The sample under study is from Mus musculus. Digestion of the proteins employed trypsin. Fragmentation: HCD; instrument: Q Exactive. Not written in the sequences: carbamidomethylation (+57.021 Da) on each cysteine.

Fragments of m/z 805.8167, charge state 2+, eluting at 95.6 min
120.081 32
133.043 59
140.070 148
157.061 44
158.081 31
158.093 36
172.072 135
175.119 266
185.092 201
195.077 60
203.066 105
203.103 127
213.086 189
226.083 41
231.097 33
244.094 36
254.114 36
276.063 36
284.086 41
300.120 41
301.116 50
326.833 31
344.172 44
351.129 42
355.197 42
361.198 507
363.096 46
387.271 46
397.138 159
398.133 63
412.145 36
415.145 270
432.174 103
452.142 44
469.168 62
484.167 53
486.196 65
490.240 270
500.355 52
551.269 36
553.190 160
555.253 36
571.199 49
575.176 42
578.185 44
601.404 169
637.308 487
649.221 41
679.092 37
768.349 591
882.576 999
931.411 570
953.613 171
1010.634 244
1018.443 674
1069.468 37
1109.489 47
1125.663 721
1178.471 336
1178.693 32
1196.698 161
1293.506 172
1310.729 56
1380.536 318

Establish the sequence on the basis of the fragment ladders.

The precursor at m/z 805.8167 with charge 2+ has a neutral mass of 1609.619 Da.

y series | from C-terminus | start H2O + H+ (19.018):
y1 175.119: +156.101 = R
y2 361.198: +186.079 = W
y3 490.240: +129.042 = E
y4 637.308: +147.068 = F
y5 768.349: +131.041 = M
y6 931.411: +163.062 = Y
y7 1018.443: +87.032 = S
y8 1178.471: +160.028 = C(+57.02)
y9 1293.506: +115.035 = D
y10 1380.536: +87.030 = S
Going from the last y ion to the whole peptide (MH+): 230.09 = maybe E + T, or M + V; order not shown

Sequence with mass gaps: <gap 230.09>SDCSYMFEWR.

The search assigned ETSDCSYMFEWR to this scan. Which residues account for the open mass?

230.09 = ET (calculated 230.090)
Its calculated mass is 1609.618 Da, and the precursor gives 1609.619.

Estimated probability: 0.99
Ions assigned: 175.12 = y1+, 361.20 = y2+, 490.24 = y3+, 637.31 = y4+, 768.35 = y5+, 931.41 = y6+, 1018.44 = y7+, 1178.47 = y8+, 1293.51 = y9+, 1380.54 = y10+, 231.10 = b2+, 158.09 = y1-NH3+, 344.17 = y2-NH3+, 213.09 = b2-H2O+, 300.12 = b3-H2O+, 415.15 = b4-H2O+, 575.18 = b5-H2O+, 203.10 = a2+, 203.07 = internal SD, 276.06 = internal DC, 363.10 = internal SDC, 120.08 = imm F, 133.04 = imm C(cam)